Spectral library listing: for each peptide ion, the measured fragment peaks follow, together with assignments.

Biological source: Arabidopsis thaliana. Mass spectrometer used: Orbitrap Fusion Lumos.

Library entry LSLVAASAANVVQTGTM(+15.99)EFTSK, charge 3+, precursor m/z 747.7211
110.071, 11
113.062, 13
120.081, 56 = imm. F
121.078, 54
129.066, 9
129.102, 69 = y1-H2O
130.086, 10 = y1-NH3
131.097, 56
136.076, 100
137.072, 29
143.118, 17
147.113, 27 = y1
149.107, 15
157.075, 12
159.076, 8
159.091, 14 = y3-H2O(2+)
161.070, 8
171.113, 18
173.107, 8
173.129, 23 = a2
175.086, 11
175.120, 17
179.096, 9
179.107, 12
183.113, 9 = b2-H2O
183.149, 16
185.165, 16
186.124, 8
200.139, 10
201.124, 32 = b2
203.117, 14
209.107, 9
211.144, 11
212.103, 8 = int AAS-H2O
215.139, 9
216.098, 8
217.133, 10
219.089, 9
226.118, 8
228.134, 19
230.114, 9 = int AAS
231.113, 8
234.145, 8 = y2
242.151, 9 = int VAA
245.128, 8
260.196, 11
265.133, 19
277.118, 11
277.156, 9
278.114, 18
279.134, 11
283.143, 17
296.197, 31 = b3-H2O
300.192, 9 = int SLV
310.176, 10
311.138, 9
314.207, 15 = b3
371.228, 11 = int SLVA
482.262, 10 = y4
484.313, 8 = b5
555.351, 8 = b6
585.299, 9
611.308, 11 = y5
615.350, 37
684.367, 11
695.406, 9 = b8-H2O
708.317, 11
744.366, 11
758.338, 9 = y6
779.438, 23
791.463, 10
844.961, 26
847.424, 12 = y17-CH4SO(2+)
852.408, 17 = y8-CH4SO
864.422, 9
865.939, 9
879.413, 9 = y17(2+)
881.410, 8
898.497, 16 = b10
900.964, 9
901.474, 16
909.483, 36
916.408, 30 = y8
935.454, 19
939.422, 17
952.496, 19
983.009, 25
992.488, 11
997.566, 13 = b11
1003.026, 11
1017.458, 37 = y9
1046.528, 13
1064.500, 11
1081.512, 8 = y10-CH4SO
1127.504, 11 = y10-H2O
1128.497, 24 = y10-NH3
1145.515, 32 = y10
1226.577, 11 = y11-H2O
1244.581, 20 = y11
1245.579, 22 = y11 isotope
Confidence in the match: secure, 99%